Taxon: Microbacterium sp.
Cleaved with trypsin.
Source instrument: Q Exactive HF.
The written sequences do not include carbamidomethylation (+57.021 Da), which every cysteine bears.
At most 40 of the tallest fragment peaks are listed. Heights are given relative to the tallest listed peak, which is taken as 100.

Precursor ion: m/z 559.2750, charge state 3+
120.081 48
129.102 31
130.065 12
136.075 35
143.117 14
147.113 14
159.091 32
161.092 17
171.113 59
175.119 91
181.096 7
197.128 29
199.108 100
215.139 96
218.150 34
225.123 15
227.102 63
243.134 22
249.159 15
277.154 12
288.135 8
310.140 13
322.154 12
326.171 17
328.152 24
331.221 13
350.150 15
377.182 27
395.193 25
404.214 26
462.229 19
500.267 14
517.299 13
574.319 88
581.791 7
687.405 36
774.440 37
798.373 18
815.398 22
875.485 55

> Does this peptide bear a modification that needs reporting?
None.

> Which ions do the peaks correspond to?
[(175.119, "y1 +R"), (331.221, "y2 +R"), (815.398, "y6"), (500.267, "y8^2+ +LA"), (581.791, "y9^2+ +Y"), (199.108, "b2 +TP"), (328.152, "b3 +E"), (798.373, "y6-17"), (181.096, "b2-18"), (310.140, "b3-18"), (171.113, "a2"), (136.075, "Y immonium"), (159.091, "W immonium")]

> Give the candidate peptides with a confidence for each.
TPEWYLAPEEERR [high, 99%]